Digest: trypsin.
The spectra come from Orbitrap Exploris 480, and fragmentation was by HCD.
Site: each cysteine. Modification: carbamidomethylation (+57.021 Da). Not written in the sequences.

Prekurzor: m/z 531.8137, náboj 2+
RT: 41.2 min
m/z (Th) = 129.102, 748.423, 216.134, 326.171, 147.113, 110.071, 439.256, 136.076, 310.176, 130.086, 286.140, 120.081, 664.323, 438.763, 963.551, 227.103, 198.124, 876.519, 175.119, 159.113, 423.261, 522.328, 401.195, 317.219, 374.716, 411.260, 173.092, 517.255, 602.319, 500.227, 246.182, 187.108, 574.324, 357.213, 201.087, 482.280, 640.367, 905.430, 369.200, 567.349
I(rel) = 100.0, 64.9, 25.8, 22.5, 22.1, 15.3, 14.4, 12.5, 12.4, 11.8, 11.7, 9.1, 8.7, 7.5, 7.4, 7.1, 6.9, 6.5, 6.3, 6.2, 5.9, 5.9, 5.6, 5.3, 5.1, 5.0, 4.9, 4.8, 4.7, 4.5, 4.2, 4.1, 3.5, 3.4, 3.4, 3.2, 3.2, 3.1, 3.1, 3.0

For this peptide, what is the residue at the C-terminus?
K = lysine.

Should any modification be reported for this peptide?
No, there is none to report.

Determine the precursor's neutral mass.
Computed: 1061.613 Da. Method: (m/z − 1.00728) × 2.

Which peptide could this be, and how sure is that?
VSKPEVIYK
Confidence: 0.99
Not ruled out: none

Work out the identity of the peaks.
147.113: y1, 310.176: y2, 423.261: y3, 522.328: y4, 748.423: y6, 374.716: y6++, 876.519: y7, 438.763: y7++, 963.551: y8, 482.280: y8++, 187.108: b2, 640.367: b6, 129.102: y1-H2O, 130.086: y1-NH3, 159.113: a2, 326.171: internal-PEV, 439.256: internal-PEVI, 602.319: internal-PEVIY, 136.076: Imm-Y

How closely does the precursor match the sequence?
The theoretical value, m/z 531.8133, yields a relative error of +0.7 ppm.

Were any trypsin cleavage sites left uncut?
Missed sites: 0.

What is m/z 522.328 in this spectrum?
m/z 522.328 is due to y4, that is, the last 4 residues (VIYK), charge 1+.

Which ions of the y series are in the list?
y1, y2, y3, y4, y6, y7 and y8.